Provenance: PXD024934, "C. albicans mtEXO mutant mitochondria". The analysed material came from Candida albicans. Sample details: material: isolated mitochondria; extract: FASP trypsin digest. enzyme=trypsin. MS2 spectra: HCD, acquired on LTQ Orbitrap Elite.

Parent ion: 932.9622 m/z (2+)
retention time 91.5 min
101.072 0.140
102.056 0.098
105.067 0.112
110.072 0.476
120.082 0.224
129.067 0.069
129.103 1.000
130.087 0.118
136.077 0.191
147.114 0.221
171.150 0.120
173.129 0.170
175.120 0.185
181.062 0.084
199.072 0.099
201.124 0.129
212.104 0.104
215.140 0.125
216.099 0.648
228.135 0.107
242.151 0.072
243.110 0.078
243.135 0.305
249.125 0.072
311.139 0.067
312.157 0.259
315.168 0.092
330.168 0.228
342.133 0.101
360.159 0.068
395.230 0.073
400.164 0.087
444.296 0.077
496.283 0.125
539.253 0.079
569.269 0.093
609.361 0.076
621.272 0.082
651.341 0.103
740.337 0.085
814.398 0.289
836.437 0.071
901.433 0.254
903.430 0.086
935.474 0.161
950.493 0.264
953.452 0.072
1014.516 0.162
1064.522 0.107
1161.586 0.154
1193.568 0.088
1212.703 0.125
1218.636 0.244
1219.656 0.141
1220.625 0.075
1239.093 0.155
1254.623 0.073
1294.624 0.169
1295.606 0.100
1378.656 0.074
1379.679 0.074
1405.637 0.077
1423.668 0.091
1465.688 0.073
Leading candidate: IESIQTENPEDLTFTK, probability 90%
Formula: C81H129N19O31
Calculated mass: 1863.9102 Da
Mass error: -0.2 ppm
Protein's organism: Candida albicans
Order not shown by the fragments: I1-E2, I4-Q5, P9-D11, F14-T15
Fragment ions:
imm(Q): 101.07
imm(E): 102.06
imm(F): 120.08
y1-H2O: 129.10
y1-NH3: 130.09
y1: 147.11
a2: 215.14
b2: 243.14
b3-H2O: 312.16
b3: 330.17
internal PED: 342.13
y3: 395.23
y4: 496.28
y5: 609.36
y8: 950.49
y9: 1064.52
y10: 1193.57
y11: 1294.62
y12-NH3: 1405.64